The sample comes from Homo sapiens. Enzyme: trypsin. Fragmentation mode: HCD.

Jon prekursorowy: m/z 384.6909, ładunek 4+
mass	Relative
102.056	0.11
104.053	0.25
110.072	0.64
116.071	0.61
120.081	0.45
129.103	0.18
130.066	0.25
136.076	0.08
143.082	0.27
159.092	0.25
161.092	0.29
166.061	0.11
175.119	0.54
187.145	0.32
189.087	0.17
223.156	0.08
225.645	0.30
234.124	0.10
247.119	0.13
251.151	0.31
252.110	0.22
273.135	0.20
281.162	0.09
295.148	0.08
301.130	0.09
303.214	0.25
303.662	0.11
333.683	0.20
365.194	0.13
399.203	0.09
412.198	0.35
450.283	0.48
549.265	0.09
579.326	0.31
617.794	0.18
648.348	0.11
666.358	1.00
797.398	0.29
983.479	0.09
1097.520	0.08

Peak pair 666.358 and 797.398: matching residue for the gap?
The step is 131.040; methionine (M) has residue mass 131.040 and matches it.

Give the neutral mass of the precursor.
1534.734 Da, the result of (m/z minus 1.00728) times 4.

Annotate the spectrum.
| m/z | ion |
|---|---|
| 175.12 | y1 +R |
| 303.21 | y2 +K |
| 450.28 | y3 +F |
| 225.65 | y3(2+) |
| 579.33 | y4 +E |
| 666.36 | y5 +S |
| 333.68 | y5(2+) |
| 797.40 | y6 +M |
| 399.20 | y6(2+) |
| 983.48 | y7 +W |
| 1097.52 | y8 +N |
| 549.27 | y8(2+) |
| 617.79 | y9(2+) +H |
| 412.20 | y9(3+) |
| 189.09 | b2 +ST |
| 281.16 | y4-H2O(2+) |
| 648.35 | y5-H2O |
| 161.09 | a2 |
| 223.16 | LH-CO internal |
| 251.15 | LH internal |
| 252.11 | HN internal |
| 273.14 | NW-CO internal |
| 301.13 | NW internal |
| 365.19 | LHN internal |
| 102.06 | imm E |
| 104.05 | imm M |
| 110.07 | imm H |
| 120.08 | imm F |
| 159.09 | imm W |

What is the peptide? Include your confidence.
STLHNWMSEFKR (99%)